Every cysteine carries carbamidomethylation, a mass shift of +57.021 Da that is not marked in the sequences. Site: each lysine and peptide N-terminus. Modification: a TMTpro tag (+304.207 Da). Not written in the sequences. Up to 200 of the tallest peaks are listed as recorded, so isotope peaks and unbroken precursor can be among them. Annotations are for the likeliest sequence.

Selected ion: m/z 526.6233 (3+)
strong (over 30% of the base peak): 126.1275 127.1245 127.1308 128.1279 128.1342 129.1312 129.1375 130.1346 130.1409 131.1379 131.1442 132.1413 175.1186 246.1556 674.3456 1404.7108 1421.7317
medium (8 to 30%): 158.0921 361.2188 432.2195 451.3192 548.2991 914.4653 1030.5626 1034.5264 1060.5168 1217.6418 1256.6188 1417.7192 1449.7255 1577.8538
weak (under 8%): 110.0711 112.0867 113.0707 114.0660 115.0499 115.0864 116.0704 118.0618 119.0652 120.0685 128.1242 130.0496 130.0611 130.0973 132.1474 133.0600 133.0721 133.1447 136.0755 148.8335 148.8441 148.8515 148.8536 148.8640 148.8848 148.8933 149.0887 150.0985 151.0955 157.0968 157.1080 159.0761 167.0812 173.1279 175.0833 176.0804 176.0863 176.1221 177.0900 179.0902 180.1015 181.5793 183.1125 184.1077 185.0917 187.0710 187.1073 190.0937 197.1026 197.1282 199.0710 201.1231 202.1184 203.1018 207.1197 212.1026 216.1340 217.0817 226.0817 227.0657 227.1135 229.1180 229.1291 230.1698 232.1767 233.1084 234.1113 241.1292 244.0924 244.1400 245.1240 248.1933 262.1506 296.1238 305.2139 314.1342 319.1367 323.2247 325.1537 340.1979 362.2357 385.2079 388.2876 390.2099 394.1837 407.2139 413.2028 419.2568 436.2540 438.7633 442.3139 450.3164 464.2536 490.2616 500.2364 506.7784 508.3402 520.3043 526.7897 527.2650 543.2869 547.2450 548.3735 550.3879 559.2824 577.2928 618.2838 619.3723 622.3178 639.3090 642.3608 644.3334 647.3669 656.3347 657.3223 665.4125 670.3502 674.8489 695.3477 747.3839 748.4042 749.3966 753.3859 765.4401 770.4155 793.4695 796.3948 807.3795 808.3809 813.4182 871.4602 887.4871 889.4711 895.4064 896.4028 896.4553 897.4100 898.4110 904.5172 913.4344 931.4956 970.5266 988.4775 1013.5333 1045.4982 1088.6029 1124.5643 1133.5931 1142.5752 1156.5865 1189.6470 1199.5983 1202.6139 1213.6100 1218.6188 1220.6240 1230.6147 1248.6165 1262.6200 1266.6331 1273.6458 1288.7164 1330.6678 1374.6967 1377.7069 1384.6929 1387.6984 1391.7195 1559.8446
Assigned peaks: 112.0867 [imm(R-NH3)], 126.1275 [tag reporter], 127.1245 [tag reporter], 127.1308 [tag reporter], 128.1242 [tag reporter], 128.1279 [tag reporter], 128.1342 [tag reporter], 129.1312 [tag reporter], 129.1375 [tag reporter], 130.1346 [tag reporter], 130.1409 [tag reporter], 131.1379 [tag reporter], 131.1442 [tag reporter], 132.1413 [tag reporter], 132.1474 [tag reporter], 133.1447 [tag reporter], 157.1080 [y1-H2O], 158.0921 [y1-NH3], 175.1186 [y1], 176.1221 [y1 M+1], 244.1400 [y2-H2O], 245.1240 [y2-NH3], 262.1506 [y2], 296.1238 [internal-PSE-H2O], 305.2139 [intact tag], 314.1342 [internal-PSE], 361.2188 [y3], 362.2357 [b1], 407.2139 [y7-NH3^2], 413.2028 [internal-PSEV], 419.2568 [b2], 490.2616 [y4], 500.2364 [internal-PSEVS], 506.7784 [y9-H2O^2], 520.3043 [a3], 548.2991 [b3], 559.2824 [y5-H2O], 577.2928 [y5], 619.3723 [a4], 647.3669 [b4], 656.3347 [y6-H2O], 657.3223 [y6-NH3], 674.3456 [y6], 813.4182 [y7-NH3], 887.4871 [b6-NH3], 904.5172 [b6], 914.4653 [y8-NH3], 931.4956 [y8], 1013.5333 [y9-NH3], 1030.5626 [y9], 1088.6029 [b8], 1142.5752 [y10-NH3], 1189.6470 [a9], 1199.5983 [y11-NH3], 1217.6418 [b9], 1577.8538 [precursor]
Peptide call: GGEVTRPSEVSR
Match probability: 99%
Close rivals: none close
Share of listed intensity explained: 61%; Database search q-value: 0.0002; Neutral mass: 1576.848 Da; Residues the ladder does not order: T5-R6

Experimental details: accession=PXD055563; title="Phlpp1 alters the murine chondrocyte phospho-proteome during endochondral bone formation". The sample was taken from Mus musculus. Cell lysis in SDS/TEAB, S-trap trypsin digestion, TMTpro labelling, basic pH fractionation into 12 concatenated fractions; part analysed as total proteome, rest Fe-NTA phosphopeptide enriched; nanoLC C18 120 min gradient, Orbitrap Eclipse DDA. Digestion enzyme: trypsin.